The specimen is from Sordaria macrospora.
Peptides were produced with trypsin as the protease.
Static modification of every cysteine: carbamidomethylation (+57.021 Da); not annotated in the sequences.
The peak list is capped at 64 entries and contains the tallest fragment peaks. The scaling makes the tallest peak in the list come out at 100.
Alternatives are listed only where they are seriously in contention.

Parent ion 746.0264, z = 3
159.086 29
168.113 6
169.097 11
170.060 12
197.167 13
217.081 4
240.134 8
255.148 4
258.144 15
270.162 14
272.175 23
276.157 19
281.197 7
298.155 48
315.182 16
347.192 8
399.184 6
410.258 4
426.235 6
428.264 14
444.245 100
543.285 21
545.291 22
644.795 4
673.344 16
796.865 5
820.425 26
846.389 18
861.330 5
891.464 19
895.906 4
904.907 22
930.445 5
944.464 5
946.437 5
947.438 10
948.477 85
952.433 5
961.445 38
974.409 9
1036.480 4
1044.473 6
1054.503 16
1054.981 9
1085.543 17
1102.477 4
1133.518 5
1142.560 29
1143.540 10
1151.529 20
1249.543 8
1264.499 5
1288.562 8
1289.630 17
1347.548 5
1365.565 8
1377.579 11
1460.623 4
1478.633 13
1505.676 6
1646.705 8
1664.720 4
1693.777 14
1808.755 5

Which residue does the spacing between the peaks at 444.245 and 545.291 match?
A gap of 101.046 fits threonine (T), residue mass 101.048.

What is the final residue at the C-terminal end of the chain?
Lysine (K).

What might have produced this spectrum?
  KWIDTSSEFGHGAFQTPAEK	99%

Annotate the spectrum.
444.245 is y4; 948.477 is y9; 298.155 is b2-NH3; 961.445 is y18++; 1142.560 is y11; 820.425 is y7; 904.907 is y17++; 545.291 is y5; 543.285 is b4; 1151.529 is b10; 276.157 is y2; 891.464 is y8; 846.389 is b15++; 1085.543 is y10; 1289.630 is y12; 1054.503 is y19++; 673.344 is y6; 315.182 is b2; 258.144 is y2-H2O; 428.264 is b3; 1693.777 is y16; 169.097 is internal PA; 947.438 is b8; 347.192 is y3; 399.184 is internal TPAE; 426.235 is y4-H2O; 1505.676 is y14; 1133.518 is b10-H2O; 952.433 is y18-H2O++; 796.865 is y15++; 895.906 is y17-H2O++; 644.795 is b11++; 217.081 is internal DT; 1036.480 is b19-H2O++; 410.258 is b3-H2O